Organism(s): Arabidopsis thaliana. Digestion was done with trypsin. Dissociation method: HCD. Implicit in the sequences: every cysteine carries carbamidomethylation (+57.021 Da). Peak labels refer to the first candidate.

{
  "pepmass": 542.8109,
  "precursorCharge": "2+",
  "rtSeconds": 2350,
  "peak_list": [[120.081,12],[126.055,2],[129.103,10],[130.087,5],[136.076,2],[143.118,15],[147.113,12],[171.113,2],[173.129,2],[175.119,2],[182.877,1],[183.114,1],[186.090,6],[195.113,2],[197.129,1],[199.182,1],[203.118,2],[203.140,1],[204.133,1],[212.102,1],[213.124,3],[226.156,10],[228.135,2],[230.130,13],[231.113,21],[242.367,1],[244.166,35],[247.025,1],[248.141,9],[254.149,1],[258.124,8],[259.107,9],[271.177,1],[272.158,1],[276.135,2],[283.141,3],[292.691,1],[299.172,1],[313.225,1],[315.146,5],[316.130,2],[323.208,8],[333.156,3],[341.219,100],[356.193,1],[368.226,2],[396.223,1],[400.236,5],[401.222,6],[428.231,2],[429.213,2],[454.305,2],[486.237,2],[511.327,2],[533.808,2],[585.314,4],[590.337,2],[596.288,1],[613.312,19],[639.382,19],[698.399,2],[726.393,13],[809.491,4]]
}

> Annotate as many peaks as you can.
F immonium (120.081), y1-18 (129.103), y1-17 (130.087), int GI-28 (143.118), y1 (147.113), int GI (171.113), int PP (195.113), y2-18 (226.156), int GIG (228.135), y2 (244.166), a2 (248.141), b2-18 (258.124), b2-17 (259.107), b2 (276.135), int IGGA (299.172), b3-18 (315.146), b3-17 (316.130), y3-18 (323.208), b3 (333.156), y3 (341.219), y8-17(2+) (368.226), b4-18 (428.231), b4-17 (429.213), y4 (454.305), b5-17 (486.237), precursor-18(2+) (533.808), b7-18 (613.312), y7 (639.382), b8-18 (726.393), y9 (809.491)

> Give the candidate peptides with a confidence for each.
QFGIGGALPPK (0.99)

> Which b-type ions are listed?
b2 and b3.

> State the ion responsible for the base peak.
The ion y3 accounts for m/z 341.219: the last 3 residues (PPK), charge 1+.

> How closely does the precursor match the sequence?
Against the calculated m/z of 542.8111, the error is -0.4 ppm.